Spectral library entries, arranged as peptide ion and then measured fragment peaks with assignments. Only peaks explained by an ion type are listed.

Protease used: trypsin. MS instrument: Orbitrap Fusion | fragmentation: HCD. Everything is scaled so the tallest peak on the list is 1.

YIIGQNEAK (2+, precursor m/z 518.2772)
129.10[0.436] y1-H2O
130.09[0.185] y1-NH3
136.08[0.874] immonium Y
147.11[0.355] y1
201.12[0.186] y2-NH3
218.15[0.326] y2
249.16[1.000] a2
277.15[0.263] b2
646.32[0.343] y6
759.40[0.689] y7
872.48[0.081] y8
Confidence in the match: near certain, 98%

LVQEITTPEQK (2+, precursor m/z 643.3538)
129.10[1.000] y1-H2O
130.09[0.205] y1-NH3
147.11[0.387] y1
185.16[0.724] a2
213.16[0.284] b2
257.16[0.115] y2-H2O
258.14[0.131] y2-NH3
275.17[0.141] y2
341.22[0.228] b3
355.16[0.100] int. PEQ
470.26[0.191] b4
501.27[0.614] y4
528.27[0.341] y9-H2O++
602.31[0.197] y5
703.36[0.443] y6
816.45[0.302] y7
945.49[0.419] y8
1056.52[0.154] y9-NH3
1073.54[0.293] y9
Confidence in the match: near certain, 99%

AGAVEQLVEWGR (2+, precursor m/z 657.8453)
129.07[0.234] b2
159.09[0.574] immonium W
175.12[0.403] y1
200.10[0.621] b3
228.13[0.183] int. GAV
232.14[0.275] y2
271.18[0.313] a4
299.17[0.201] b4
418.22[0.417] y3
547.26[0.494] y4
646.33[0.570] y5
759.41[0.555] y6
870.45[0.155] y7-NH3
887.47[0.513] y7
998.50[0.125] y8-H2O
999.50[0.128] y8-H2O 13C
1016.51[1.000] y8
1115.58[0.200] y9
Confidence in the match: near certain, 99%